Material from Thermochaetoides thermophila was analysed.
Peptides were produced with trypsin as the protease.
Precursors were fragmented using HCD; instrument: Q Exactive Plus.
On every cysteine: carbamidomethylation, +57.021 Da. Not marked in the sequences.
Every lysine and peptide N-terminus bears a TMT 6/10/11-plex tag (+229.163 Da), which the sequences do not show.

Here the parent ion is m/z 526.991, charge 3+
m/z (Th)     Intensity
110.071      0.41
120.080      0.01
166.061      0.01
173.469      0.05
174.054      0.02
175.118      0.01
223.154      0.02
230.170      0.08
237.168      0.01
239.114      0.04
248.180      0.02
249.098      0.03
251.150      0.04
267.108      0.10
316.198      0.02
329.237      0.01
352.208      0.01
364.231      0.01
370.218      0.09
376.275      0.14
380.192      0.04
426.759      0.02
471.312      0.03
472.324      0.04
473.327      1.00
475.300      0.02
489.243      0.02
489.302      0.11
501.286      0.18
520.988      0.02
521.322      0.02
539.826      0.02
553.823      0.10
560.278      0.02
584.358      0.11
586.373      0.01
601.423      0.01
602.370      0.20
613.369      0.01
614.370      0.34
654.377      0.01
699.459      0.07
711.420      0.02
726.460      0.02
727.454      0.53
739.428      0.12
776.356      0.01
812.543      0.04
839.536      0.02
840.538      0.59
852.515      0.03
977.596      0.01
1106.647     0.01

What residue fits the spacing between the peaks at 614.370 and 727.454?
Subtraction gives 113.084, which matches the residue mass of leucine or isoleucine (L/I) (113.084).

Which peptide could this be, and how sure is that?
1) VGDLILHEPK: very high

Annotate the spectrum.
imm H = 110.071, internal LH-CO = 223.154, cleaved tag = 230.170, y2++ = 237.168, internal HE-CO = 239.114, internal HE-H2O = 249.098, internal LH = 251.150, internal HE = 267.108, b1 = 329.237, internal ILH = 364.231, y4++ = 370.218, y1 = 376.275, internal LHE = 380.192, y5++ = 426.759, y2 = 473.327, b7++ = 489.302, b3 = 501.286, prec-H2O+++ = 520.988, prec-H2O+++ 13C = 521.322, b8++ = 553.823, y3-H2O = 584.358, a4 = 586.373, y3 = 602.370, b4 = 614.370, a5 = 699.459, b5 = 727.454, y4 = 739.428, a6 = 812.543, b6 = 840.538, y5 = 852.515, b7 = 977.596, b8 = 1106.647

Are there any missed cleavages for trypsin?
Missed cleavages: none.

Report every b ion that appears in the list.
b1, b3, b4, b5, b6, b7 and b8.

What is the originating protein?
Uncharacterized protein (CTHT_0019630, G0S347, Chaetomium thermophilum), residues 181 to 190.